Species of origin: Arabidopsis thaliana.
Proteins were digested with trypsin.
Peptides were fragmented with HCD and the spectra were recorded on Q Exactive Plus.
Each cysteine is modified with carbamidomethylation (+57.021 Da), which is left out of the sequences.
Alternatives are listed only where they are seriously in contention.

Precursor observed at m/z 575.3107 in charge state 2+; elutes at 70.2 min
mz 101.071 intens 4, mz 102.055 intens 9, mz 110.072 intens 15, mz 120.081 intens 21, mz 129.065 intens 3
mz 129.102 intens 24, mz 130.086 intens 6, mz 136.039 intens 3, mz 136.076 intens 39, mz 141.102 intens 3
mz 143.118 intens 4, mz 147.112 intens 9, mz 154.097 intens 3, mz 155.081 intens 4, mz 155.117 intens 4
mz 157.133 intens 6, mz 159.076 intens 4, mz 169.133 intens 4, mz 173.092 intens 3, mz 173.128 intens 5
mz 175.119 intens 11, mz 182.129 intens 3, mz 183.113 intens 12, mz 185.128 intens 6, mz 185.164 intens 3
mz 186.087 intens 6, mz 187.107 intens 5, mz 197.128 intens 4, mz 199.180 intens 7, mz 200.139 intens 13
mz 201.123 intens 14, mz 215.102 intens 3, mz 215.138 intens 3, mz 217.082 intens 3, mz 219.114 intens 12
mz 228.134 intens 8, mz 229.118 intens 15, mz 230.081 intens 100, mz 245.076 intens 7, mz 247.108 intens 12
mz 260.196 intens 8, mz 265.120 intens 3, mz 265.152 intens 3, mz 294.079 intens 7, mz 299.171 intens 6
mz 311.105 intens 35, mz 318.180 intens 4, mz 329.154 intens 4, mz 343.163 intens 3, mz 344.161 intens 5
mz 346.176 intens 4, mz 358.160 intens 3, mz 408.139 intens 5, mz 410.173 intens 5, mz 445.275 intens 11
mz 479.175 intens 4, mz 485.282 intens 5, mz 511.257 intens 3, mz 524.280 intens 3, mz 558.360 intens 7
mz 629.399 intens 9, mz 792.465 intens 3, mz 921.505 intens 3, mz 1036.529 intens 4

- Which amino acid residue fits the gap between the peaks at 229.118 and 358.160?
  Gap 129.042: glutamate (E), residue mass 129.043.

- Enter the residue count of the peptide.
  It has 10 residues.

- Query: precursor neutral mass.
  Result 1148.607 Da; calc: (m/z − 1.00728) × 2.

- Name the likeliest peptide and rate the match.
  IDEYAIGQLK, probability 99%

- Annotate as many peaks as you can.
  101.071 is imm(Q); 102.055 is imm(E); 129.102 is y1-H2O; 130.086 is y1-NH3; 136.076 is imm(Y); 147.112 is y1; 201.123 is a2; 229.118 is b2; 260.196 is y2; 299.171 is int(IGQ); 358.160 is b3; 408.139 is int(DEY); 445.275 is y4; 479.175 is int(DEYA); 558.360 is y5; 629.399 is y6; 792.465 is y7; 921.505 is y8; 1036.529 is y9